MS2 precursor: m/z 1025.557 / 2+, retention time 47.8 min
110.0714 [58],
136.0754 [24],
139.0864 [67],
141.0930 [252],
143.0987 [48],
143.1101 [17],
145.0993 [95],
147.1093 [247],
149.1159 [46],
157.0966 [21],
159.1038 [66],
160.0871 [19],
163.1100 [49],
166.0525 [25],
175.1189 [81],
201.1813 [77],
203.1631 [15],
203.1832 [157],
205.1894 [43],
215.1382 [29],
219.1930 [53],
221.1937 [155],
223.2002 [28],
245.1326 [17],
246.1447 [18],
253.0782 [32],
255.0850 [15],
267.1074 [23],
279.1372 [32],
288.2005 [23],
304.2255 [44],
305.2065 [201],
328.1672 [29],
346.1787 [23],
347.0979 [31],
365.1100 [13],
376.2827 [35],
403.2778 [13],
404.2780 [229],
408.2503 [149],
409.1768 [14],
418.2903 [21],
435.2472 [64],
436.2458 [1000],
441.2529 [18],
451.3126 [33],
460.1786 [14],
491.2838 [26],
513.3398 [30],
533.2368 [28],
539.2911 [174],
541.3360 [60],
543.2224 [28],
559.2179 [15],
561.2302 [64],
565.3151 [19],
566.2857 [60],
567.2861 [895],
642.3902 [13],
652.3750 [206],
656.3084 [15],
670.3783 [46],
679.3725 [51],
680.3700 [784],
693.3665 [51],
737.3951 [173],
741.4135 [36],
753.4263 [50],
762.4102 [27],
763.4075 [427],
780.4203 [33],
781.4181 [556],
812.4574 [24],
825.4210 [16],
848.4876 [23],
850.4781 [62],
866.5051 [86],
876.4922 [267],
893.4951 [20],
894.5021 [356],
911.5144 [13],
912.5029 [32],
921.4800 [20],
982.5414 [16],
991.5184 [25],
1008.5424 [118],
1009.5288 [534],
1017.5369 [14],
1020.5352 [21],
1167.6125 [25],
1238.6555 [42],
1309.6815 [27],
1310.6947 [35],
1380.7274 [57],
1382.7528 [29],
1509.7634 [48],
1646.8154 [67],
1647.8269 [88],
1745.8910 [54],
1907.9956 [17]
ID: (itraq8)-VHEAAAFVVEQYNLR
How sure: 90%
Theoretical neutral mass: 2049.0950 Da | Matched intensity: 15% | Bonds covered: 12 of 14 | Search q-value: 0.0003
Peak annotations: 175.1189 y1, 288.2005 y2, 565.3151 y4, 693.3665 y5, 921.4800 y7, 1020.5352 y8, 1167.6125 y9, 1238.6555 y10, 1309.6815 y11, 1380.7274 y12, 1509.7634 y13, 1646.8154 y14, 404.2780 b1, 541.3360 b2, 670.3783 b3, 741.4135 b4, 812.4574 b5, 679.3725 b10(2+), 652.3750 b3-H2O, 1745.8910 b13-NH3, 376.2827 a1, 513.3398 a2, 642.3902 a3, 110.0714 imm(H), 136.0754 imm(Y), 1310.6947 y11 isotope, 1647.8269 y14 isotope

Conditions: Species of origin: Penaeus vannamei. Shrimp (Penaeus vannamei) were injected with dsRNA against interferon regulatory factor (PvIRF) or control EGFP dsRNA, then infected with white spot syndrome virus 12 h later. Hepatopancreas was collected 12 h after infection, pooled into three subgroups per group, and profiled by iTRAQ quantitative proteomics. Recorded for this sample: material: hepatopancreas; treatment: white spot syndrome virus infection; time: 12 h post infection. The peptides result from digestion with trypsin. The instrument in this experiment was Q Exactive HF.